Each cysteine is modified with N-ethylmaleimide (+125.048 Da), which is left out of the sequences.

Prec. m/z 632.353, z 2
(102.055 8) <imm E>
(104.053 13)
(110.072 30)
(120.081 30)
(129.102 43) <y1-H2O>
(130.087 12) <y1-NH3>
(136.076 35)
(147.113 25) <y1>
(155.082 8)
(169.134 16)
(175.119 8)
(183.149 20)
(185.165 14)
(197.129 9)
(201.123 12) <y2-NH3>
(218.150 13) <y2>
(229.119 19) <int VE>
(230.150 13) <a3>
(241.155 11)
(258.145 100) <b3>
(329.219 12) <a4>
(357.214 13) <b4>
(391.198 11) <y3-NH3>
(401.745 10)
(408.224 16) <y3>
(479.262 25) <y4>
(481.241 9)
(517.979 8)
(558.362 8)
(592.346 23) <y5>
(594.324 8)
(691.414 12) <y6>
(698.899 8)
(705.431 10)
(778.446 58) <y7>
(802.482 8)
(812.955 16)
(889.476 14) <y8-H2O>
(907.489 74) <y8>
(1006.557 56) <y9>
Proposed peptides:
1. SGIVESVLAW(kyn)AK	90%
Bond coverage: 9 of 11 | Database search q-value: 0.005 | Source protein: DNA topoisomerase 2 (Top2, P15348) | Protein positions: 386-397 | Observed mass: 1262.691 Da | Stretches of unproven order: S1-I3

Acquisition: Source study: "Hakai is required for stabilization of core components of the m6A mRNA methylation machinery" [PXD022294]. Organism of origin: Drosophila melanogaster. Cleavage enzyme: trypsin. Spectra were acquired by HCD fragmentation; the instrument was Q Exactive Plus.